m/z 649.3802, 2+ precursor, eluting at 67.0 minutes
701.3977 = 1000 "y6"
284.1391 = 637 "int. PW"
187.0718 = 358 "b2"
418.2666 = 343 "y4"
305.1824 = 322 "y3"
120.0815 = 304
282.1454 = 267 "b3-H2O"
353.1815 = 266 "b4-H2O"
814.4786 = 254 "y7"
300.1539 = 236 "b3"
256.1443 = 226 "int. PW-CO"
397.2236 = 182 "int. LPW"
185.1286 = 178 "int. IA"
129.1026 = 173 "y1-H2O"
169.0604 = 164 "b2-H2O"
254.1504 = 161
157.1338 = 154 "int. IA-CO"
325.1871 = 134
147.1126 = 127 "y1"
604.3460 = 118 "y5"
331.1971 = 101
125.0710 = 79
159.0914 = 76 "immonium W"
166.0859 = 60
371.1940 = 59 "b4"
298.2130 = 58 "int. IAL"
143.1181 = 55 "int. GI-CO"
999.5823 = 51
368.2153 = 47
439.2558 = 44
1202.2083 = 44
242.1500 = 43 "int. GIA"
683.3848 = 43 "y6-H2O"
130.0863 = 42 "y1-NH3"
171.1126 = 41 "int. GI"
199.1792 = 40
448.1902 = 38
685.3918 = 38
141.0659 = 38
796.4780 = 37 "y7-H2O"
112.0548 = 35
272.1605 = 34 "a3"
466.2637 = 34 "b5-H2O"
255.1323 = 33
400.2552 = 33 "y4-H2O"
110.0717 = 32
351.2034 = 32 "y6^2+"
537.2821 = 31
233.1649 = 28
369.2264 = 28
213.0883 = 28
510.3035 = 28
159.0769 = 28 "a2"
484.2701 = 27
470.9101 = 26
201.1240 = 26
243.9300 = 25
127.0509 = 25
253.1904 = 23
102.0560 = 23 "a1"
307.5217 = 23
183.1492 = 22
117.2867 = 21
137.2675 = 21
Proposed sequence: EGIALLPWIGTK (confident, 99%)
Modifications: none | Error: +1.3 ppm | Intensity explained: 77% | Cleavages seen: 9 of 11 | From protein: Transporter gate domain protein (TPE_0538, S6A813) | Protein positions: 267-278 | Measured neutral mass: 1296.746 Da

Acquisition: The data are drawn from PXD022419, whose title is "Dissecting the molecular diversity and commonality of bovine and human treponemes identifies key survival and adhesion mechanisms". The sample: organism: Treponema pedis; material: cell pellet. Proteolysis was carried out with trypsin. The spectra were recorded on Q Exactive.